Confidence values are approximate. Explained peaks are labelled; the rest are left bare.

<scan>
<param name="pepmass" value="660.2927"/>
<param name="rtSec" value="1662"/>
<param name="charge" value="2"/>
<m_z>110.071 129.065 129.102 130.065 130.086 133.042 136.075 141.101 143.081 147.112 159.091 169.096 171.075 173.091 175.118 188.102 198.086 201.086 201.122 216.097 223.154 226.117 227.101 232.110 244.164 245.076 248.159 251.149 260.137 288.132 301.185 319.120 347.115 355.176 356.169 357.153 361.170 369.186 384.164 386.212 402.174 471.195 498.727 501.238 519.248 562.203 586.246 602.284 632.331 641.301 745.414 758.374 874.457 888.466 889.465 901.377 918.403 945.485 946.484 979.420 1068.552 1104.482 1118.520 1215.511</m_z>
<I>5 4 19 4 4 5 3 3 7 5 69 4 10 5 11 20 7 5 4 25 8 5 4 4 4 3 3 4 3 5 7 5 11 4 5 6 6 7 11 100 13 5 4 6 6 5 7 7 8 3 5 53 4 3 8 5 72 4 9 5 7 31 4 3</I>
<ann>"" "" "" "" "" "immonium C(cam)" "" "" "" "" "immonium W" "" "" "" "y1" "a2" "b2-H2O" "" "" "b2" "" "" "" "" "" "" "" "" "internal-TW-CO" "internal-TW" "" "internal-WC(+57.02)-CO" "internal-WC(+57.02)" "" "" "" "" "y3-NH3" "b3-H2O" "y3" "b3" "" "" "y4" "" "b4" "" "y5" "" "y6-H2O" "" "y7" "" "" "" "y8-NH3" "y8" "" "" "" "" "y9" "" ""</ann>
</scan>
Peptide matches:
  NTWC(+57.02)VGTDPNR	0.99
Modified residues: carbamidomethylation on C4; Elemental formula: C54H82N18O19S; Calculated monoisotopic mass: 1318.5724 Da; Backbone bonds with an ion: 7 of 10; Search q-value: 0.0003; Observed mass: 1318.571 Da

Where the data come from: Species: Actinia fragacea. The sample: extract: SDT buffer protein extract, trypsin digest. Protease for the digest: trypsin. Note that the instrument was Q Exactive HF.